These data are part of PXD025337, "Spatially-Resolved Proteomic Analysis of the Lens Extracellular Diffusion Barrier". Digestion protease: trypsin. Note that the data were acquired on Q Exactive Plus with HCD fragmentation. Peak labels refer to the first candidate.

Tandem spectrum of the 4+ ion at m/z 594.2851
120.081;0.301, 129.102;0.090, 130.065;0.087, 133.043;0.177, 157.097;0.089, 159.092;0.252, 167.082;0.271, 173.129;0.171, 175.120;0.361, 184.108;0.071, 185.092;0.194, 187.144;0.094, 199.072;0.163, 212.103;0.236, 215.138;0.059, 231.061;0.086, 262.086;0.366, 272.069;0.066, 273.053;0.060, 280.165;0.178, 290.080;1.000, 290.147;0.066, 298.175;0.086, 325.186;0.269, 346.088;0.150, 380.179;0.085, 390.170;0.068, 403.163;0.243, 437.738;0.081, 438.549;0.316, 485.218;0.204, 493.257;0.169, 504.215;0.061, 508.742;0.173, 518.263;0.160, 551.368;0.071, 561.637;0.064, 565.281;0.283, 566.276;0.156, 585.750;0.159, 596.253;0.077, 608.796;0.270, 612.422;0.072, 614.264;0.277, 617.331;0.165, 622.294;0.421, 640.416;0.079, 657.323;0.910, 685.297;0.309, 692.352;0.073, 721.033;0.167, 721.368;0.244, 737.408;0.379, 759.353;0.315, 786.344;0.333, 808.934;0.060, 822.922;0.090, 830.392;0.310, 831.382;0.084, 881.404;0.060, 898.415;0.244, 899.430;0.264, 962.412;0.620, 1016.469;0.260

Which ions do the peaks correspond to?
175.12: y1 | 290.15: y2 | 565.28: y4 | 622.29: y5 | 759.35: y6 | 380.18: y6²⁺ | 830.39: y7 | 1016.47: y8 | 508.74: y8²⁺ | 608.80: y10²⁺ | 657.32: y11²⁺ | 438.55: y11³⁺ | 518.26: b4 | 617.33: b5 | 962.41: b8 | 898.42: b8-CH4SO | 280.17: int(PSL-H2O) | 298.18: int(PSL) | 346.09: int(DDD) | 390.17: int(M[Oxidation]EI) | 692.35: int(PSLWAH) | 120.08: imm(F) | 159.09: imm(W)

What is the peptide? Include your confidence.
KM[Oxidation]EIVDDDVPSLWAHGFQDR
Estimated probability: 0.99
Other candidates: nothing close

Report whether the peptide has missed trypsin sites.
Missed sites: 1, after K1.